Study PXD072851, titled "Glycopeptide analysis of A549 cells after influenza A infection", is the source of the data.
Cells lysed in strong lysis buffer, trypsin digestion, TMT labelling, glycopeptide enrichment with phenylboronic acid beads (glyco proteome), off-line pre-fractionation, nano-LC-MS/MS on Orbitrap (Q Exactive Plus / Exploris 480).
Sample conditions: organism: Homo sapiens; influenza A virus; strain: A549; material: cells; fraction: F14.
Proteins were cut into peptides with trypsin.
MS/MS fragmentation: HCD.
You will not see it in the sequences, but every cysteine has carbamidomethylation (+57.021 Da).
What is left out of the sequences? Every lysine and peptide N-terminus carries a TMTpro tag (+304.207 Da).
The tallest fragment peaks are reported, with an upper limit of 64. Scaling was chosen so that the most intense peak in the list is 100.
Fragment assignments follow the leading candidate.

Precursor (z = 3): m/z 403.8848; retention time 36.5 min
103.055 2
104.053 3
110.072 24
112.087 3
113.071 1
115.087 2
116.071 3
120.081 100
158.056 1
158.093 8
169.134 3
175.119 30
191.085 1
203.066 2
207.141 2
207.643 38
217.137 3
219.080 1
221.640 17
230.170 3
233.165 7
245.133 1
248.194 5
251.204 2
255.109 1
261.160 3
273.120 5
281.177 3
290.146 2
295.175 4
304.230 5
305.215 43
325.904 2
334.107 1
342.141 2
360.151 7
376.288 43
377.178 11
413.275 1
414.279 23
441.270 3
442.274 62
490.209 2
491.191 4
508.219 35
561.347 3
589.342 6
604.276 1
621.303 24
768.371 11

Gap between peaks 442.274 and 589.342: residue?
Gap 147.068: phenylalanine (F), residue mass 147.068.

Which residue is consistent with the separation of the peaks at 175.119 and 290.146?
A difference of 115.027 is observed; it matches aspartate (D), residue mass 115.027.

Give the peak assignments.
175.12 y1+
290.15 y2+
377.18 y3+
508.22 y4+
621.30 y5+
768.37 y6+
442.27 b1+
221.64 b1++
589.34 b2+
295.18 b2++
158.09 y1-NH3+
273.12 y2-NH3+
360.15 y3-NH3+
490.21 y4-H2O+
491.19 y4-NH3+
604.28 y5-NH3+
414.28 a1+
561.35 a2+
191.09 internal MS-CO
203.07 internal SD
217.14 internal LM-CO
219.08 internal MS
233.17 internal FL-CO
245.13 internal LM
261.16 internal FL
334.11 internal MSD
104.05 M immonium
110.07 H immonium
112.09 R-NH3 immonium
120.08 F immonium
305.22 cleaved tag

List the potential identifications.
HFLMSDR
Estimated confidence: 99%
Alternative assignments: none close

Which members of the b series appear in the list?
b1 and b2.